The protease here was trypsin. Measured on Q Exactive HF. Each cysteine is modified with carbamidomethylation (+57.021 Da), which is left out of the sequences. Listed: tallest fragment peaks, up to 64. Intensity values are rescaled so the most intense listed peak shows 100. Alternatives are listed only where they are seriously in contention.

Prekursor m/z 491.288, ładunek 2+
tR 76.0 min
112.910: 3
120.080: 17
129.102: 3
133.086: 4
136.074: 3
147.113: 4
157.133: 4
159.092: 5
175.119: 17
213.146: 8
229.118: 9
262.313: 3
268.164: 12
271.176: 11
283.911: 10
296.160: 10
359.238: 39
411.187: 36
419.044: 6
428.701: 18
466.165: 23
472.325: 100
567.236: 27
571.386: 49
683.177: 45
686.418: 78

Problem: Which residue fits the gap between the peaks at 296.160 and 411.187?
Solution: Between the peaks lies a gap of 115.027, matching aspartate (D), for which the residue mass is 115.027.

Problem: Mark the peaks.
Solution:
ion	m/z
y1	175.119
y3	359.238
y4	472.325
y5	571.386
y6	686.418
b3	296.160
b4	411.187
y2-NH3	271.176
a3	268.164
int(LD)	229.118

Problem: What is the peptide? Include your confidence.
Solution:
1) [-17.0265]-QALDVLALR (prob. 99%)

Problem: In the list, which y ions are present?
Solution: y1, y3, y4, y5 and y6.

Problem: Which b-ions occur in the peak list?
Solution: b3 and b4.